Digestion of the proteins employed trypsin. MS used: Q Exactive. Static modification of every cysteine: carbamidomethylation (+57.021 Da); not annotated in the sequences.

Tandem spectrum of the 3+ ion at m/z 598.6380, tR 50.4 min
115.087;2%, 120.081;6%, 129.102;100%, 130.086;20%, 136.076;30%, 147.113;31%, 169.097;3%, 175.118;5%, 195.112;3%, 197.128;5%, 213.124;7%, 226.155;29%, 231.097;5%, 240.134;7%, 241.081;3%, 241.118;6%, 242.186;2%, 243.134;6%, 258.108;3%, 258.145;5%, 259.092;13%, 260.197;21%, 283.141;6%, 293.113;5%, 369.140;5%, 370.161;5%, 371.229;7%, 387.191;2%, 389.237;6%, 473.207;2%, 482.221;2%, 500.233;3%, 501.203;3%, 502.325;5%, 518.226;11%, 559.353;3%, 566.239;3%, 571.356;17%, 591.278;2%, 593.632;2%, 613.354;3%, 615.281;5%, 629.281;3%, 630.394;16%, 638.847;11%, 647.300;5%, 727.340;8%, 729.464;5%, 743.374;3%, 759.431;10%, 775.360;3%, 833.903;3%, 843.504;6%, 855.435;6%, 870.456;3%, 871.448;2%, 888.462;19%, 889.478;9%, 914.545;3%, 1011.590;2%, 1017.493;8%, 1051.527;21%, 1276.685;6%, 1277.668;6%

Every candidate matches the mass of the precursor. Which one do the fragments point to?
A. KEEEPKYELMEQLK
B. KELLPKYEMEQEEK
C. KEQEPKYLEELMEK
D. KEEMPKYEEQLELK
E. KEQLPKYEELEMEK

Answer: D
Count the b and y ions that match: 4 for A, 3 for B, 2 for C, 15 for D and 2 for E.

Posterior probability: 99%
Ions assigned: 147.113 = y1, 260.197 = y2, 389.237 = y3, 502.325 = y4, 630.394 = y5, 759.431 = y6, 888.462 = y7, 1051.527 = y8, 1276.685 = y10, 638.847 = y10++, 258.145 = b2, 387.191 = b3, 518.226 = b4, 615.281 = b5, 743.374 = b6, 129.102 = y1-H2O, 130.086 = y1-NH3, 242.186 = y2-H2O, 371.229 = y3-H2O, 613.354 = y5-NH3, 870.456 = y7-H2O, 871.448 = y7-NH3, 240.134 = b2-H2O, 241.118 = b2-NH3, 370.161 = b3-NH3, 501.203 = b4-NH3, 226.155 = int(PK), 231.097 = int(EE-CO), 241.081 = int(EE-H2O), 243.134 = int(LE), 258.108 = int(EQ), 259.092 = int(EE), 293.113 = int(YE), 500.233 = int(EEQL), 647.300 = int(PKYEE), 775.360 = int(PKYEEQ), 136.076 = imm Y